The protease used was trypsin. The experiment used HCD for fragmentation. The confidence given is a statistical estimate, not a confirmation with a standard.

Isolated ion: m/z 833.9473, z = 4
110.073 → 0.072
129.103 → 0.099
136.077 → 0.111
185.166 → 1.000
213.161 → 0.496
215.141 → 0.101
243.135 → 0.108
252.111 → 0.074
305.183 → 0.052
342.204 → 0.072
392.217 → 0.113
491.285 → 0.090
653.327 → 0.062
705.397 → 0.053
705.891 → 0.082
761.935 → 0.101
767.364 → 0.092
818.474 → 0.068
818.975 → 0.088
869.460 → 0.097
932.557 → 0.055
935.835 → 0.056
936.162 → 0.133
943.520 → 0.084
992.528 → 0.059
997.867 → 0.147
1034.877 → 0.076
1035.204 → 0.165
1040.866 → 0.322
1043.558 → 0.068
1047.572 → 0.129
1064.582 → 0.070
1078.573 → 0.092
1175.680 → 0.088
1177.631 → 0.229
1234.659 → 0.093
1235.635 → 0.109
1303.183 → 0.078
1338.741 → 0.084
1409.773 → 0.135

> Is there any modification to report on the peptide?
No modifications to list.

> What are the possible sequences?
VLESVTVHNPENQSYLIAYKDSQLIVSSAK, probability 0.99

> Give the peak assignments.
110.073 -> imm. H, 129.103 -> y1-H2O, 136.077 -> imm. Y, 185.166 -> a2, 213.161 -> b2, 215.141 -> internal LE-CO, 243.135 -> internal LE, 252.111 -> internal HN, 305.183 -> y3, 342.204 -> b3, 392.217 -> y4, 491.285 -> y5, 705.397 -> y13++, 761.935 -> y14++, 818.474 -> y15++, 818.975 -> y15++ M+1, 932.557 -> y9, 935.835 -> y25+++, 936.162 -> y25+++ M+1, 943.520 -> y17++, 997.867 -> y27+++, 1040.866 -> y28+++, 1047.572 -> y10, 1064.582 -> y19++, 1078.573 -> y29+++, 1175.680 -> y11, 1177.631 -> y21++, 1234.659 -> y22++, 1235.635 -> b22-H2O++, 1303.183 -> y23++, 1338.741 -> y12, 1409.773 -> y13